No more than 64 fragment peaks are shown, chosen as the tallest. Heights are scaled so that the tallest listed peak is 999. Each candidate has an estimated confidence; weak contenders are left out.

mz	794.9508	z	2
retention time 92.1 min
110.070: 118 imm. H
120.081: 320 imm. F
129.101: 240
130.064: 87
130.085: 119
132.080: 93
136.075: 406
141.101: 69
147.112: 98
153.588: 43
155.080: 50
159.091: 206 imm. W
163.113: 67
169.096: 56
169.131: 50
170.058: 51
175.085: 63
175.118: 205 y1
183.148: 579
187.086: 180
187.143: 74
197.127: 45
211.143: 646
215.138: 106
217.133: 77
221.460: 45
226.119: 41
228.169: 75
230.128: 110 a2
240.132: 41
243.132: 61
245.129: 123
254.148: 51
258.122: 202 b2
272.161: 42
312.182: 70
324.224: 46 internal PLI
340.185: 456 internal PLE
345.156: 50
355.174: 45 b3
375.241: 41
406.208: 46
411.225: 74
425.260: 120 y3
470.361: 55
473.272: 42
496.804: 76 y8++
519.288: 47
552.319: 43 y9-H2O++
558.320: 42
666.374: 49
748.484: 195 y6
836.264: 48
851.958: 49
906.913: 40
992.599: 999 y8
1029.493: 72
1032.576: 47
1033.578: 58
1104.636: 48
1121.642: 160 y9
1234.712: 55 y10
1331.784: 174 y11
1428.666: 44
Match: AWPLEPFPLILHR - near certain
Elemental formula: C79H117N19O16; Explained intensity: 43%; Bonds covered: 7 of 12; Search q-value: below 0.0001; Protein: Alcohol dehydrogenase, NADP-dependent (adhC, A0A0K2GIJ3); Organism: Nitrospira moscoviensis; Neutral mass: 1587.887 Da; Stretches of unproven order: A1-W2, P6-F7, P8-I10, L11-H12

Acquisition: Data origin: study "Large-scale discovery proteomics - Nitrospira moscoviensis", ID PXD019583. The sample was sourced from Nitrospira moscoviensis. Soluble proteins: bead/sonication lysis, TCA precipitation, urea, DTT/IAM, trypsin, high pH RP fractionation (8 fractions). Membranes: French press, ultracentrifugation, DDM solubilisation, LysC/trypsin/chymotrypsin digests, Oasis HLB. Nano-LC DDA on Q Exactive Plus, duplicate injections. Sample details: run type: fraction series; strain: M-1; genome: NZ_CP011801.1; material: cells; medium: NOB mineral salts medium with nitrite; setting: membrane bioreactor, steady state; extract: soluble protein fraction, high pH reversed-phase fractionated; fraction: high pH fraction 8. The sample was digested using trypsin.